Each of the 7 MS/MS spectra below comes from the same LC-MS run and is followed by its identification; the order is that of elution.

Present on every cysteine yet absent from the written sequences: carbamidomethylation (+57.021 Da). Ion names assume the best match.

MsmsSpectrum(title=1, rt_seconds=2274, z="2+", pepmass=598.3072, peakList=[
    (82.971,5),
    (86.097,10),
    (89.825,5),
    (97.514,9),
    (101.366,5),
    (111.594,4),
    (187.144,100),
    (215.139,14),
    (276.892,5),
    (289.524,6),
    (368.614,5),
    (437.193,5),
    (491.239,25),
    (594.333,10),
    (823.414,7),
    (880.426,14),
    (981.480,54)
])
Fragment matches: 187.144 (a2); 981.480 (y9); 491.239 (y9(2+)); 215.139 (b2); 880.426 (y8); 86.097 (imm(L/I)); 594.333 (y5); 823.414 (y7)
Putative peptide: TITGNDGRFSK
Confidence: high, 90%
Competing matches: none

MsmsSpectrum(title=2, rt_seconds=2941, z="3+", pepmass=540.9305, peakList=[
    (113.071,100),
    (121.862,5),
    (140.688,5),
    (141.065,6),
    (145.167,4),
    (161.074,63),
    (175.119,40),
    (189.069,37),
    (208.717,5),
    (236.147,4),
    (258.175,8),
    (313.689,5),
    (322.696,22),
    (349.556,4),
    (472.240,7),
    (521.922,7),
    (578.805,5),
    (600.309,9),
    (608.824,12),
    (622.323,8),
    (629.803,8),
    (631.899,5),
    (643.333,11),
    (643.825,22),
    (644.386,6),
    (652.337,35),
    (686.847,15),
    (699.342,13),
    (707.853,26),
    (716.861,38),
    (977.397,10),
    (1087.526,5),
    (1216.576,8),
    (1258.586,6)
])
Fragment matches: 161.074 (a2); 175.119 (y1); 716.861 (y12(2+)); 189.069 (b2); 652.337 (y11(2+)); 707.853 (y12-H2O(2+)); 322.696 (y5(2+)); 643.825 (y11-NH3(2+)); 608.824 (y10(2+)); 643.333 (y11-H2O(2+)); 977.397 (b9); 600.309 (y10-NH3(2+)); 258.175 (y4(2+)); 521.922 (y13(3+)); 644.386 (y5); 313.689 (y5-H2O(2+))
Putative peptide: GMESATERDELARR
Confidence: high, 90%
Competing matches: none

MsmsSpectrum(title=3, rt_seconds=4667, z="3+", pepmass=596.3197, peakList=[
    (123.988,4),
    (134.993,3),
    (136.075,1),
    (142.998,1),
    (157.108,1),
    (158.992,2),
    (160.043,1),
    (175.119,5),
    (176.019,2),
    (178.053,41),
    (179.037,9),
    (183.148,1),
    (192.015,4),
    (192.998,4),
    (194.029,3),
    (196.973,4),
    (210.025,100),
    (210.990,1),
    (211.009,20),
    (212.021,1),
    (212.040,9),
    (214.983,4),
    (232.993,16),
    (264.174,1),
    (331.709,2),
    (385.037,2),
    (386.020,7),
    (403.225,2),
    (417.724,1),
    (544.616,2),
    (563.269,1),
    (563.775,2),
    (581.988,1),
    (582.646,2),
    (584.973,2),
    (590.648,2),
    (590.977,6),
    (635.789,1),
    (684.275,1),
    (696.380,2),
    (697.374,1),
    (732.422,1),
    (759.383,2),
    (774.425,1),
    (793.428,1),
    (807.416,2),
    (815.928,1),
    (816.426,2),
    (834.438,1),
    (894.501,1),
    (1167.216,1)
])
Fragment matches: 175.119 (y1); 696.380 (b6); 590.648 (precursor-NH3(3+)); 816.426 (y13(2+) 13C); 807.416 (y13-NH3(2+)); 759.383 (y12(2+)); 331.709 (y5(2+)); 157.108 (y1-H2O); 815.928 (y13(2+)); 136.075 (imm(Y)); 774.425 (y6-NH3)
Putative peptide: RLPNNTHYELFARR
Confidence: high, 90%
Competing matches: none

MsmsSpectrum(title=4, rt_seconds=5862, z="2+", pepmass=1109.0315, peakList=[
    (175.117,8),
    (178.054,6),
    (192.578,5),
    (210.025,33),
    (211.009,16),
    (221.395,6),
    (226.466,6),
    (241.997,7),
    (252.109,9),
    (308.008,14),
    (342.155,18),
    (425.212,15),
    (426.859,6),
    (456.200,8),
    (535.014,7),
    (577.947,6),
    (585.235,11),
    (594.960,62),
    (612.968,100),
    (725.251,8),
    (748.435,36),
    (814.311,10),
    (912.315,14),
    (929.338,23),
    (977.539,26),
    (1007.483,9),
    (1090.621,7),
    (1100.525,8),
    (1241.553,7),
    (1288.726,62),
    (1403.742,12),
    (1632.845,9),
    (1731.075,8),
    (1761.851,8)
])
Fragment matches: 1288.726 (y11); 748.435 (y6); 977.539 (y8); 929.338 (b8); 342.155 (b3); 425.212 (y3); 912.315 (b8-NH3); 1403.742 (y12); 585.235 (b5); 814.311 (b7); 252.109 (internal HN); 1632.845 (y14); 456.200 (b4); 1100.525 (precursor-NH3(2+)); 1761.851 (y15); 175.117 (y1); 1090.621 (y9)
Putative peptide: FGHNENDDPTITQPLIYSR
Confidence: very high, 99%
Competing matches: none

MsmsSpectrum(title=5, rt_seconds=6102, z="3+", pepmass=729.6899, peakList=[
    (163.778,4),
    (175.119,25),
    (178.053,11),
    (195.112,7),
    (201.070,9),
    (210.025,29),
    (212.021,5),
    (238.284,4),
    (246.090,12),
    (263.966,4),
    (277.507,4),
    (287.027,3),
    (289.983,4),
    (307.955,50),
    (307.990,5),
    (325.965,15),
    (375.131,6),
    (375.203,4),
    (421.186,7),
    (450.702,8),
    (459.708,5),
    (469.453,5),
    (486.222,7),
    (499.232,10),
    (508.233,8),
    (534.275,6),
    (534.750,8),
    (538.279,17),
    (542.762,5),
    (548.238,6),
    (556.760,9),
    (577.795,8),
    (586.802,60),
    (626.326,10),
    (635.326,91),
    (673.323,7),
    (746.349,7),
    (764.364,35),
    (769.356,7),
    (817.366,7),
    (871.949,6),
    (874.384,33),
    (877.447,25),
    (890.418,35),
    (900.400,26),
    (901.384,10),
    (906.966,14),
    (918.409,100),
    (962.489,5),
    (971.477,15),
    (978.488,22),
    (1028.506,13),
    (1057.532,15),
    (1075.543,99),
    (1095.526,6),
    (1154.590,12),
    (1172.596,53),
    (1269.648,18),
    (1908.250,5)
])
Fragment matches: 918.409 (b8); 1075.543 (y9); 635.326 (y5); 586.802 (y10(2+)); 1172.596 (y10); 764.364 (y6); 890.418 (a8); 900.400 (b8-H2O); 877.447 (y7); 175.119 (y1); 978.488 (y8); 1269.648 (y11); 538.279 (y9(2+)); 1057.532 (y9-H2O); 971.477 (y17(2+)); 906.966 (y16(2+)); 1028.506 (y18(2+)); 1154.590 (y10-H2O); 246.090 (b2); 499.232 (b9-H2O(2+)); 901.384 (b8-NH3); 626.326 (y11-H2O(2+)); 556.760 (b10(2+)); 577.795 (y10-H2O(2+)); 508.233 (b9(2+)); 450.702 (b8-H2O(2+)); 195.112 (internal PP); 817.366 (b7); 746.349 (y6-H2O); 421.186 (y3); 534.275 (y4); 548.238 (b10-NH3(2+)); 375.131 (b3); 459.708 (b8(2+)); 962.489 (y17-H2O(2+))
Putative peptide: MNEANRTTPPPTLETIMDR
Confidence: very high, 99%
Competing matches: none

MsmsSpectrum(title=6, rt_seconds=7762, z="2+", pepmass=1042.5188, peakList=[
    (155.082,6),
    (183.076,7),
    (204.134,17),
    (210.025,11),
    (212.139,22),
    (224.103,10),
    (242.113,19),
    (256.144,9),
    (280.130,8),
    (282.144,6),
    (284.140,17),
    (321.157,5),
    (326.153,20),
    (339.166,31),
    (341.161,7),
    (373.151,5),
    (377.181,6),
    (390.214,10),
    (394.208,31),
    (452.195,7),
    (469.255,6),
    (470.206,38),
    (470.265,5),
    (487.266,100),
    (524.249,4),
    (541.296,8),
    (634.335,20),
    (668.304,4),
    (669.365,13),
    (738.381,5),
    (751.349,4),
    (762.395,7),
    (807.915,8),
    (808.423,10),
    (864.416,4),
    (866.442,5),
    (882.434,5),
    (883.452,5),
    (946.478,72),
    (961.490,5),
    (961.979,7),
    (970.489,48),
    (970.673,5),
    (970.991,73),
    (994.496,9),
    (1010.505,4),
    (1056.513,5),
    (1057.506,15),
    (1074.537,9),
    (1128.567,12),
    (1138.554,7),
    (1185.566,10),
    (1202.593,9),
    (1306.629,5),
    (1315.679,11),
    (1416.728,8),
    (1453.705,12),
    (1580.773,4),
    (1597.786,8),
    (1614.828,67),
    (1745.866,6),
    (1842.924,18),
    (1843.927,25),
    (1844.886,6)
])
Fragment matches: 487.266 (y4); 970.991 (y18(2+) 13C); 946.478 (y9); 1614.828 (y15); 970.489 (y18(2+)); 470.206 (b5); 339.166 (b4); 1843.927 (y17 13C); 634.335 (y5); 326.153 (internal PPM); 242.113 (b3); 1842.924 (y17); 204.134 (y2); 284.140 (internal PW); 1057.506 (y10-NH3); 1315.679 (y12); 808.423 (y15(2+) 13C); 1185.566 (y11-NH3); 390.214 (y3); 224.103 (b3-H2O); 256.144 (internal PW-CO); 1202.593 (y11); 1074.537 (y10); 807.915 (y15(2+)); 541.296 (internal PTTLQ); 1416.728 (y13); 961.979 (y18-NH3(2+)); 452.195 (b5-H2O); 1138.554 (b11); 762.395 (y7); 341.161 (internal PWG); 155.082 (internal GP); 1745.866 (y16); 469.255 (y4-H2O); 961.490 (y18-H2O(2+)); 321.157 (b4-H2O); 882.434 (b9); 668.304 (b7); 751.349 (b8-H2O); 1010.505 (b10)
Putative peptide: SGPPMPTTLQQPSGAFPWGK
Confidence: very high, 99%
Competing matches: none

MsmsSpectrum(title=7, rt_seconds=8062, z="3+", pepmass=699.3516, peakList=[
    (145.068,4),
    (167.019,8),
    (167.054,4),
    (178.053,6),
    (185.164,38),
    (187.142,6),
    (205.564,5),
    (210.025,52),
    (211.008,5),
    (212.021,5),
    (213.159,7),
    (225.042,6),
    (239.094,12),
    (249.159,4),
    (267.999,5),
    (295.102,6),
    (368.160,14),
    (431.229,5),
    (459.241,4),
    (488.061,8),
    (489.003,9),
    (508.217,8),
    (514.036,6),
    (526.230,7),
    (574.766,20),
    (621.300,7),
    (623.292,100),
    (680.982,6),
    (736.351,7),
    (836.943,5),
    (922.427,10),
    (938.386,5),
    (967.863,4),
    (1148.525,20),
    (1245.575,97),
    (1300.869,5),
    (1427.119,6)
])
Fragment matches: 623.292 (y9(2+)); 1245.575 (y9); 185.164 (a2); 574.766 (y8(2+)); 1148.525 (y8); 368.160 (internal GFY); 922.427 (y6); 213.159 (b2); 736.351 (y5); 459.241 (y3)
Putative peptide: LVGTGFYIPPEWYNHFR
Confidence: high, 90%
Competing matches: none

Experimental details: Species listed for the study: Leishmania tarentolae and Trypanosoma cruzi cruzi. Cleavage enzyme: trypsin. Mass spectrometer used: Q Exactive.